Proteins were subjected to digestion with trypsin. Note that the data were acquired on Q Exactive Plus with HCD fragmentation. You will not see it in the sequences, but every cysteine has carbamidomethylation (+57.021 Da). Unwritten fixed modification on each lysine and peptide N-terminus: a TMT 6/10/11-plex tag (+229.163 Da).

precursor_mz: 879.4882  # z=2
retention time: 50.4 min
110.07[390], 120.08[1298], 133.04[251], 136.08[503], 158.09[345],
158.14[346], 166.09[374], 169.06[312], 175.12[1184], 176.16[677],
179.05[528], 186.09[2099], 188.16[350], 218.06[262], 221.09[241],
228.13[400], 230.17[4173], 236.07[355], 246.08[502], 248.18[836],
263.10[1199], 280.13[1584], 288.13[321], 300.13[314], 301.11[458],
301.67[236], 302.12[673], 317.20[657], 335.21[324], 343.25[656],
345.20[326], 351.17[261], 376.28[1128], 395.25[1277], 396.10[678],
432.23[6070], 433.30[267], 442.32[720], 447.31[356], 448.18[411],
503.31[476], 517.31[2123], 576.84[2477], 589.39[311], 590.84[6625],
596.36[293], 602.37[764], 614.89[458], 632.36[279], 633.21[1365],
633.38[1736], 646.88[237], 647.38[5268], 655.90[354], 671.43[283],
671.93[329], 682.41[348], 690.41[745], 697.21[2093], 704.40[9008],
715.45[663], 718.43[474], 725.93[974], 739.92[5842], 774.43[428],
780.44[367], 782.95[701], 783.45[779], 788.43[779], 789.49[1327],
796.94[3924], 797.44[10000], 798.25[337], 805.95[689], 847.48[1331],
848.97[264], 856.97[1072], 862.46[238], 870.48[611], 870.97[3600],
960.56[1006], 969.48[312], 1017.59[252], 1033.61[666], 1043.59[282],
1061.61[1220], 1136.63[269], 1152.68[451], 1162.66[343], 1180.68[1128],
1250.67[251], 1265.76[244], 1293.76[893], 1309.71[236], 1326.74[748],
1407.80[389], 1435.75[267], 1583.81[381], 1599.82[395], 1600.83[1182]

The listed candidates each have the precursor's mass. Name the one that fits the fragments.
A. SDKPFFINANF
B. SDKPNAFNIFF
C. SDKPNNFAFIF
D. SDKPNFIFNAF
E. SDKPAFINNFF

A, which is SDKPFFINANF. Matches (b and y ions) = 18 for A, 7 for B, 7 for C, 10 for D and 7 for E.

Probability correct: 99%
Peaks accounted for: 166.09 = y1+ | 280.13 = y2+ | 351.17 = y3+ | 969.48 = y8+ | 1326.74 = y9+ | 317.20 = b1+ | 432.23 = b2+ | 789.49 = b3+ | 1033.61 = b5+ | 517.31 = b5++ | 1180.68 = b6+ | 590.84 = b6++ | 1293.76 = b7+ | 647.38 = b7++ | 1407.80 = b8+ | 704.40 = b8++ | 739.92 = b9++ | 796.94 = b10++ | 263.10 = y2-NH3+ | 448.18 = y4-NH3+ | 1309.71 = y9-NH3+ | 1162.66 = b6-H2O+ | 788.43 = b10-NH3++ | 1152.68 = a6+ | 1265.76 = a7+ | 870.48 = precursor-H2O++ | 870.97 = precursor-NH3++ | 158.09 = int NA-CO | 186.09 = int NA | 228.13 = int IN | 300.13 = int NAN | 120.08 = Imm-F | 230.17 = cleaved tag